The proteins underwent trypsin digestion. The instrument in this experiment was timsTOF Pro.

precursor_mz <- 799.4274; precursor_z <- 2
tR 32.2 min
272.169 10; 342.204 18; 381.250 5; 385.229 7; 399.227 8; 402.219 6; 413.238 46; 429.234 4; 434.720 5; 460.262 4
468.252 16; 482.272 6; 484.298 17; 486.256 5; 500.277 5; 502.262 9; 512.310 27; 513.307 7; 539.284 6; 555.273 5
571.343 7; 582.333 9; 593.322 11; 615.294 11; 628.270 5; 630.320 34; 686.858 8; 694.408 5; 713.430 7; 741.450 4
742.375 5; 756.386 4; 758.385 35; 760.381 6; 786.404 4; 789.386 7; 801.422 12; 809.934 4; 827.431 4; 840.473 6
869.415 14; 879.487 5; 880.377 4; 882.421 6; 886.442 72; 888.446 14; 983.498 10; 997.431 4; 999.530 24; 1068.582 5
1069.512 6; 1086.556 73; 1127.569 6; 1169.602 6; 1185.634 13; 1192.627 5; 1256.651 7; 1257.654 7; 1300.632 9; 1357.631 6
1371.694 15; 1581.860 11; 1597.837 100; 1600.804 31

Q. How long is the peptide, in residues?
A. A total of 14 residues.

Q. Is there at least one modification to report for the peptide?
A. No, none to report.

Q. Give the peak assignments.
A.
mz,ion
272.169,y2
342.204,b3
399.227,IDAV internal
413.238,b4
434.720,y7-H2O^2
502.262,y4
512.310,b5
593.322,y10^2
630.320,y5
694.408,b7-H2O
758.385,y6
840.473,b8
869.415,y7-NH3
886.442,y7
999.530,y8
1069.512,y9-NH3
1086.556,y9
1185.634,y10
1256.651,y11
1257.654,y11 isotope
1371.694,y12

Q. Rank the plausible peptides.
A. LIDAVSLQQQTEPR (confident)